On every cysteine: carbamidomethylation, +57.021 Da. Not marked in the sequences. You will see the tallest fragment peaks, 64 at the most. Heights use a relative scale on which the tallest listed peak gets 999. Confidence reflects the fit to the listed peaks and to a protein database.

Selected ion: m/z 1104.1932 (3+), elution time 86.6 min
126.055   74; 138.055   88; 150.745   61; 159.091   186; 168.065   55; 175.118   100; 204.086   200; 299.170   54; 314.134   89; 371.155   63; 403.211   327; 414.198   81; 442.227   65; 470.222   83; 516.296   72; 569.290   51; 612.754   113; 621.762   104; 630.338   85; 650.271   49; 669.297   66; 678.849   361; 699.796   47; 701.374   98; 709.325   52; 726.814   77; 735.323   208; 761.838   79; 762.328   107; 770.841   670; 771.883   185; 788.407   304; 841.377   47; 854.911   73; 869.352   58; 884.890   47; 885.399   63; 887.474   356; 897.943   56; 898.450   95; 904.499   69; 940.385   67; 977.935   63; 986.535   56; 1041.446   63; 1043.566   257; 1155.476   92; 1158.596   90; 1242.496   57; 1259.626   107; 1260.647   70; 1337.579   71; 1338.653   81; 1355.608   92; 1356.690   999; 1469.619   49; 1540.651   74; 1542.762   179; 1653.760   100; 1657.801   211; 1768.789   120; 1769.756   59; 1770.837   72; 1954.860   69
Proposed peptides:
1. AAVDSGAHCATNSLNAIDWPTDGVVSANLPMR | 99%
Calculated mass: 3309.5507 Da; Precursor mass error: +2.1 ppm; Backbone bonds with an ion: 23 of 31; Measured neutral mass: 3309.558 Da
Peak assignments: 1356.690 [y13+]; 770.841 [b16++]; 678.849 [y13++]; 887.474 [y8+]; 403.211 [y3+]; 788.407 [y7+]; 1043.566 [y10+]; 1657.801 [y15+]; 735.323 [b15++]; 159.091 [Imm-W]; 771.883 [y14++]; 1542.762 [y14+]; 1768.789 [b18+]; 612.754 [b13-H2O++]; 762.328 [b16-NH3++]; 1259.626 [y12+]; 621.762 [b13++]; 1653.760 [b17+]; 175.118 [y1+]; 701.374 [y6+]; 1155.476 [b12+]; 1355.608 [b14+]; 1158.596 [y11+]; 314.134 [PTD internal]; 630.338 [y5+]; 470.222 [PTDGV internal]; 414.198 [NAID internal]; 761.838 [b16-H2O++]; 726.814 [b15-NH3++]; 516.296 [y4+]; 1337.579 [b14-H2O+]; 1954.860 [b19+]; 940.385 [b10+]; 669.297 [b14-H2O++]; 977.935 [b19++]; 1041.446 [b11+]; 885.399 [b18++ 13C]; 371.155 [PTDG internal]; 869.352 [b9+]; 1242.496 [b13+]; 986.535 [y9+]; 299.170 [LNA internal]; 709.325 [b8+]; 569.290 [PTDGVV internal]; 1469.619 [b15+]; 884.890 [b18++]

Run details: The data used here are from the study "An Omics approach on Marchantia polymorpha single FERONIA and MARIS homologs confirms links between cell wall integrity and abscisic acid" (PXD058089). The sample was taken from Marchantia polymorpha. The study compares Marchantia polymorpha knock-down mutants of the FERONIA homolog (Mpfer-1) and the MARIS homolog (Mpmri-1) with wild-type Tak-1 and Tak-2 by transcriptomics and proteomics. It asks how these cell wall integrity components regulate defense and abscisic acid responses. Sample details: run type: fraction series; material: thallus with rhizoids; pooled conditions: Tak-1, Tak-2, Mpfer-1, Mpmri-1; extract: strong cation exchange fractionation; fraction: SCX fraction 7. Proteins were digested with trypsin. The peptide ions were fragmented by HCD; the mass spectrometer was Q Exactive Plus.